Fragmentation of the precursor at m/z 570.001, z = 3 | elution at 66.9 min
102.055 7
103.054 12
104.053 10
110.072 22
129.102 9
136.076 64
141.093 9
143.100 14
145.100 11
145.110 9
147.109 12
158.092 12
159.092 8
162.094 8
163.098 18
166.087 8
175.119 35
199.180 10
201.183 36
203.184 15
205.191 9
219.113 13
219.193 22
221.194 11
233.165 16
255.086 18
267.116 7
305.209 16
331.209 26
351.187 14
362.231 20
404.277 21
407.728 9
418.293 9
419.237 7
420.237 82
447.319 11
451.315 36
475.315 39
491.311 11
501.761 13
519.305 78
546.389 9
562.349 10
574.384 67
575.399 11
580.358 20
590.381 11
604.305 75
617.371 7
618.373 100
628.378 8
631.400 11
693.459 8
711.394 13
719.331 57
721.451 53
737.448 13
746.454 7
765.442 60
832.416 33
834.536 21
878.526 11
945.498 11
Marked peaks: 451.315 [y1] | 580.358 [y2] | 711.394 [y3] | 362.231 [b1] | 475.315 [b2] | 574.384 [b3] | 721.451 [b4] | 834.536 [b5] | 562.349 [y2-H2O] | 447.319 [a2] | 546.389 [a3] | 693.459 [a4] | 102.055 [immonium E] | 104.053 [immonium M] | 136.076 [immonium Y] | 305.209 [tag ion]
Candidates, best first:
#1 [iTRAQ8plex]-GLVFLYMEK[iTRAQ8plex], 99%
Modified residues: an iTRAQ 8-plex tag on the N-terminus and an iTRAQ 8-plex tag on K9; Chemical formula: C67[13C]14H130N16[15N]2O19S; Share of listed intensity explained: 28%; Cleavages seen: 8 of 8; Residues the ladder does not order: none

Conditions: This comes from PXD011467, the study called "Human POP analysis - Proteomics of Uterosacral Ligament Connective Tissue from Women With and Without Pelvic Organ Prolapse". Sample from Homo sapiens. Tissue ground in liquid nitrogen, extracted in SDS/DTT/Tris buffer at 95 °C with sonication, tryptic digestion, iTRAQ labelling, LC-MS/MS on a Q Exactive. The sample: material: uterosacral ligament connective tissue. The digestion used trypsin. MS instrument: Q Exactive.